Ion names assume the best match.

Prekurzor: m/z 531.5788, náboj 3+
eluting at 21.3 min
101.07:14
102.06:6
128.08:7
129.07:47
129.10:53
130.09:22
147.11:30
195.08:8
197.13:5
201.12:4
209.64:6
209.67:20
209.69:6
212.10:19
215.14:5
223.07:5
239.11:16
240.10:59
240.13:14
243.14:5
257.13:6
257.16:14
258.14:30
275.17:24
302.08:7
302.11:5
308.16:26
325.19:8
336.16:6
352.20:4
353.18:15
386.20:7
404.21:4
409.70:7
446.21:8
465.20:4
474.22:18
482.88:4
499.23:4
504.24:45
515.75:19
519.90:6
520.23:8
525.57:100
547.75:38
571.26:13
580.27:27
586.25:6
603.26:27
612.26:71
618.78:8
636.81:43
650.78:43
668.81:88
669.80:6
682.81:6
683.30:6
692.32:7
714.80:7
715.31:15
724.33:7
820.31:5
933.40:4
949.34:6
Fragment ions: 147.11 (y1 +K); 275.17 (y2 +Q); 404.21 (y3 +E); 409.70 (y6^2 +REE); 474.22 (y7^2 +E); 547.75 (y8^2 +M(+15.99)); 612.26 (y9^2 +E); 668.81 (y10^2 +L); 446.21 (y10^3); 257.13 (b2 +QQ); 129.10 (y1-H2O); 130.09 (y1-NH3); 257.16 (y2-H2O); 258.14 (y2-NH3); 386.20 (y3-H2O); 515.75 (y8-CH4SO^2); 580.27 (y9-CH4SO^2); 603.26 (y9-H2O^2); 636.81 (y10-CH4SO^2); 724.33 (y11-NH3^2); 239.11 (b2-H2O); 240.10 (b2-NH3); 352.20 (b3-H2O); 353.18 (b3-NH3); 586.25 (b9-H2O^2); 650.78 (b10-H2O^2); 714.80 (b11-H2O^2); 101.07 (a1); 525.57 (p-H2O^3); 215.14 (int LE-CO); 243.14 (int LE); 102.06 (imm. E)
Assignment: QQLEM(+15.99)EREEEQK (very strong, 99%)
Mass error: -0.1 ppm
Backbone bonds with an ion: 8 of 11
Neutral mass: 1591.715 Da

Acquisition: In terms of species, the sample is from Arabidopsis thaliana. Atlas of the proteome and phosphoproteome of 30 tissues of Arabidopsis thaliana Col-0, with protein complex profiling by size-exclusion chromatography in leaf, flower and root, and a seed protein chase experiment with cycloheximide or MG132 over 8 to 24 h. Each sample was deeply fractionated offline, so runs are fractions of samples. Sample details: strain: Columbia-0; genotype: wild type. The digestion used trypsin. Spectra from Q Exactive HF, fragmentation method HCD.